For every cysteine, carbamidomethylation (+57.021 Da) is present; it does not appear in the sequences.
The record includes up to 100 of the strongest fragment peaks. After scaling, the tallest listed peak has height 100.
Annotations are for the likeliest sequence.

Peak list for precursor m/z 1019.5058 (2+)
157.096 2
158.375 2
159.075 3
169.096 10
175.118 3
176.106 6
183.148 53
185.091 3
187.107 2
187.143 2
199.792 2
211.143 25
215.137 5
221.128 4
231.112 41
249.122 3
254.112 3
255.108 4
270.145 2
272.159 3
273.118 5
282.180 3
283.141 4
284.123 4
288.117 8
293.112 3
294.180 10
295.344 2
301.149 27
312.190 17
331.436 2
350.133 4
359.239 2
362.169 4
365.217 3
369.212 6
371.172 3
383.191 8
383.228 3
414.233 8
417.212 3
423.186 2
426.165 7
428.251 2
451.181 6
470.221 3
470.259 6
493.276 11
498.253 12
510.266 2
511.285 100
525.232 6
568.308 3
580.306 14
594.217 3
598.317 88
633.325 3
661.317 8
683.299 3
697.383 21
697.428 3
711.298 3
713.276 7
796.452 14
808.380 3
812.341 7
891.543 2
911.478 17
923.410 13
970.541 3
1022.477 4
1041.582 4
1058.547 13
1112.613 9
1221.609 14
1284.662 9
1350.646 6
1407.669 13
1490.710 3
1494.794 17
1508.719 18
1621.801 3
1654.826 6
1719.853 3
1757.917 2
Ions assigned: 301.149: y3 +D[-18.0106]GK, 414.233: y4 +I, 511.285: y5 +P, 598.317: y6 +S, 697.383: y7 +V, 796.452: y8 +V, 911.478: y9 +D, 1058.547: y10 +F, 1221.609: y11 +Y, 1350.646: y12 +E, 1407.669: y13 +G, 1508.719: y14 +T, 1621.801: y15 +I, 249.122: b2 +FT, 417.212: b4 +AP, 187.107: y2-NH3, 283.141: y3-H2O, 284.123: y3-NH3, 493.276: y5-H2O, 580.306: y6-H2O, 1490.710: y14-H2O, 231.112: b2-H2O, 1719.853: b16-H2O, 221.128: a2, 157.096: internal SP-CO, 159.075: internal TG, 169.096: internal AP, 183.148: internal PI-CO, 185.091: internal SP, 187.143: internal IT-CO, 211.143: internal PI, 215.137: internal IT, 270.145: internal TAP, 272.159: internal ITG, 282.180: internal API, 288.117: internal TGE, 293.112: internal EY, 294.180: internal PIT-H2O, 312.190: internal PIT, 350.133: internal GEY, 362.169: internal FDV, 369.212: internal PITG, 383.228: internal TAPI, 426.165: internal YFD, 451.181: internal TGEY, 498.253: internal PITGE, 525.232: internal YFDV, 661.317: internal PITGEY
Peptide matches: {"FTAPITGEYFDVVSPID[-18.0106]GK": "90%"}
Molecular formula: C96H140N20O29 | Theoretical neutral mass: 2037.0095 Da | Precursor mass error: -6.1 ppm | Intensity explained: 80% | From protein: Aldehyde dehydrogenase (Fjoh_2967, A5FFM7) | Protein's organism: Flavobacterium johnsoniae | Precursor neutral mass: 2036.997 Da | Order taken from the database: F1-T2, A3-P4, D17-K19

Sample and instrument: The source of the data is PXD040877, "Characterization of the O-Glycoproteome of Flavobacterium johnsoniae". Sample origin: Flavobacterium johnsoniae UW101. The sample: strain: UW101; material: soluble fraction; extract: SDS-PAGE gel bands, trypsin digest. Digestion: trypsin. For these measurements the instrument was Orbitrap Fusion Lumos.